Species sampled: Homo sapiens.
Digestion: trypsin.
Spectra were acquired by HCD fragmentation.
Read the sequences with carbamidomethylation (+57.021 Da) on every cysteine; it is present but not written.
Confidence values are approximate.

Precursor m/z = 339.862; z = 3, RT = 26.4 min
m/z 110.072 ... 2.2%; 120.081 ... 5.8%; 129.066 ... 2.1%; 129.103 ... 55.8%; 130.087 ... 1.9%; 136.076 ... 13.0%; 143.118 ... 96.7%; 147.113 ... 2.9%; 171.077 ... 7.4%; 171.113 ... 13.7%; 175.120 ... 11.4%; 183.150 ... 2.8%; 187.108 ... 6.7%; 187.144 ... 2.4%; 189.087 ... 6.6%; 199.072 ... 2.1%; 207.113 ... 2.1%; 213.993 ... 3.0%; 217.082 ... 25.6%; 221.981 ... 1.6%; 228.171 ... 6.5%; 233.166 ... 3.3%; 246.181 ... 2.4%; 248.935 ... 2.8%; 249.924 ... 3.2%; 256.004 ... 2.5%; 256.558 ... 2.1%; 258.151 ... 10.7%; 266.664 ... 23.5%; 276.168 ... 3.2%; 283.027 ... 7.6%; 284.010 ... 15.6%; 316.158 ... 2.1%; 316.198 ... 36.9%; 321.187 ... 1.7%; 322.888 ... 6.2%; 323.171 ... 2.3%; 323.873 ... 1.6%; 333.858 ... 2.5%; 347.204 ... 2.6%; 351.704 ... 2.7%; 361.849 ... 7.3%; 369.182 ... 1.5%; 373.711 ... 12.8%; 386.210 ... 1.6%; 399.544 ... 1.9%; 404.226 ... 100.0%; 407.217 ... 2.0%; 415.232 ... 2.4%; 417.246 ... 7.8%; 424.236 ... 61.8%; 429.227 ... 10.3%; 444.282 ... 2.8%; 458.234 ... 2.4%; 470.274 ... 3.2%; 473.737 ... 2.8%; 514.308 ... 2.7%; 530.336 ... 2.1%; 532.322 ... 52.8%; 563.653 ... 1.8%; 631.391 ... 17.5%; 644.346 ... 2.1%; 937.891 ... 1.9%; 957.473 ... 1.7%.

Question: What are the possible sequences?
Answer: GLTDVKGATR (very high)

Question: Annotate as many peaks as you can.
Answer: y4 = 404.23, a2 = 143.12, y8^2+ = 424.24, y5 = 532.32, y6^2+ = 316.20, TD internal = 217.08, y5^2+ = 266.66, y6 = 631.39, b2 = 171.11, y7^2+ = 373.71, y1 = 175.12, y5-NH3^2+ = 258.15, TD-CO internal = 189.09, VK internal = 228.17, y2 = 276.17, y5-H2O = 514.31, y3 = 347.20, precursor-H2O^3+ = 333.86, y8-H2O^2+ = 415.23, GA internal = 129.07, TD-H2O internal = 199.07, b4-H2O = 369.18

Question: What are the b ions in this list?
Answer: b2.

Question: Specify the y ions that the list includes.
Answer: y1, y2, y3, y4, y5, y6, y7 and y8.

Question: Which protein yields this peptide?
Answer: Synaptophysin-like protein 2 (SYPL2, Q5VXT5), residues 174 to 183.

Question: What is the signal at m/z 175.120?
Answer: m/z 175.120 is identified as y1, representing the last residue (R), charge 1+.